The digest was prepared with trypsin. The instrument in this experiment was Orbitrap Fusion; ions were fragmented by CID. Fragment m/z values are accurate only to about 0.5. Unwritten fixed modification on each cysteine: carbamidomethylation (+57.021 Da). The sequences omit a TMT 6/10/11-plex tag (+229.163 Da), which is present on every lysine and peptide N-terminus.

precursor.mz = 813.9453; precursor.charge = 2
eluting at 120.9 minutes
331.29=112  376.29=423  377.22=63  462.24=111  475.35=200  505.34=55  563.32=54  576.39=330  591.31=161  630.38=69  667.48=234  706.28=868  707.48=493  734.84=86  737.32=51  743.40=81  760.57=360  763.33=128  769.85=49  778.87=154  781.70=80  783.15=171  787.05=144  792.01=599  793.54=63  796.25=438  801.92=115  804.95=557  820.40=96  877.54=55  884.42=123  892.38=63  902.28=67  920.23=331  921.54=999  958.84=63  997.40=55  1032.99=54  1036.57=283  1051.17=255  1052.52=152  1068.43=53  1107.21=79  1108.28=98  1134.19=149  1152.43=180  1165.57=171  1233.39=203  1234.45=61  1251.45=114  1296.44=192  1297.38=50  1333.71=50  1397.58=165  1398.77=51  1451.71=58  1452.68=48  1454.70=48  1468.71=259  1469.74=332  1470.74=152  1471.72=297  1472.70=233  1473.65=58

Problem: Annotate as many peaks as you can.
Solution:
376.29: y1
475.35: y2
576.39: y3
820.40: y5
921.54: y6
1036.57: y7
1165.57: y8
331.29: b1
462.24: b2
591.31: b3
706.28: b4
1152.43: b8
1251.45: b9
902.28: b6-18
563.32: a3
892.38: a6
804.95: precursor-18(2+)
377.22: y1 13C

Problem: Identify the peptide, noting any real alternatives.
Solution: TMEDTLMTVK (confidence 0.99)

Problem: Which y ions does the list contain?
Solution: y1, y2, y3, y5, y6, y7 and y8.

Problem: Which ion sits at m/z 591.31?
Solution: The ion at m/z 591.31 is b3, corresponding to the first 3 residues (TME), charge 1+.

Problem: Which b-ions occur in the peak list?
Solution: b1, b2, b3, b4, b8 and b9.

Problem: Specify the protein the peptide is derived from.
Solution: Arfaptin-2 (ARFIP2, P53365), residues 217 to 226.